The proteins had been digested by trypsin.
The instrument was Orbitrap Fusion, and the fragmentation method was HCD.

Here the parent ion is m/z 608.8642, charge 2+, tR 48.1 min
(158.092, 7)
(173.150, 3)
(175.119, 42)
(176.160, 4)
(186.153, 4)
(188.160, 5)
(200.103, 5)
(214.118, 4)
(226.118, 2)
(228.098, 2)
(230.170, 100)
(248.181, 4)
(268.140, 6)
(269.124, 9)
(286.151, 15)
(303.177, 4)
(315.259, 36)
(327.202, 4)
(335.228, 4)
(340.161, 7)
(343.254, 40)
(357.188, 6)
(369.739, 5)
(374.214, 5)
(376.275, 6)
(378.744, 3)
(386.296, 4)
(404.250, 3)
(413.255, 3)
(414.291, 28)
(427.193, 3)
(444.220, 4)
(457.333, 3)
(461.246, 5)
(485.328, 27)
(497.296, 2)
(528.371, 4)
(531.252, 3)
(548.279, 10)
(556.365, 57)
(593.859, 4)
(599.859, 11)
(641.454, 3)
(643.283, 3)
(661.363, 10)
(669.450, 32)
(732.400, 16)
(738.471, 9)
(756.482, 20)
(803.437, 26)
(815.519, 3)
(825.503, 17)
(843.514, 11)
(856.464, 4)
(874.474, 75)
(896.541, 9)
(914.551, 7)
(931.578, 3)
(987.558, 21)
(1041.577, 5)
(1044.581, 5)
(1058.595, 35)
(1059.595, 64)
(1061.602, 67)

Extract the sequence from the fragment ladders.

Charge 2+ and m/z 608.8642 put the neutral mass of the precursor at 1215.714 Da.

y ladder from the C-terminus, baseline water + proton = 19.018:
y1 175.119: +156.101 = R
y2 303.177: +128.058 = Q
y3 374.214: +71.037 = A
y4 461.246: +87.032 = S
y5 548.279: +87.033 = S
y6 661.363: +113.084 = L/I
y7 732.400: +71.037 = A
y8 803.437: +71.037 = A
y9 874.474: +71.037 = A
Between the last y ion and the whole peptide (MH+): 342.25 = L/I with the terminal +229.16

Here is the b series, read from the N-terminus and starting from a proton (1.007):
b1 343.254: +342.247 = L/I with the terminal +229.16
b2 414.291: +71.037 = A
b3 485.328: +71.037 = A
b4 556.365: +71.037 = A
b5 669.450: +113.085 = L/I
b6 756.482: +87.032 = S
b7 843.514: +87.032 = S
b8 914.551: +71.037 = A
Last b ion to whole peptide (MH+, less water): 284.16 = a gap that fits Q + R (order open)

The sequence assigned to this spectrum is (+229.16)-IAAALSSAQR, and its computed mass is 1215.714 Da. The steps do not tell L from I, so the letters chosen there are not shown by the ladders.

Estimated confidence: firm, 99%
Fragment matches: 175.12 y1, 303.18 y2, 374.21 y3, 461.25 y4, 548.28 y5, 661.36 y6, 732.40 y7, 803.44 y8, 874.47 y9, 343.25 b1, 414.29 b2, 485.33 b3, 556.37 b4, 669.45 b5, 756.48 b6, 843.51 b7, 914.55 b8, 158.09 y1-NH3, 286.15 y2-NH3, 357.19 y3-NH3, 444.22 y4-NH3, 531.25 y5-NH3, 856.46 y9-H2O, 738.47 b6-H2O, 825.50 b7-H2O, 896.54 b8-H2O, 315.26 a1, 386.30 a2, 457.33 a3, 528.37 a4, 641.45 a5, 815.52 a7, 599.86 prec-H2O^2, 200.10 internal AQ, 214.12 internal AAA, 327.20 internal AAAL, 230.17 tag ion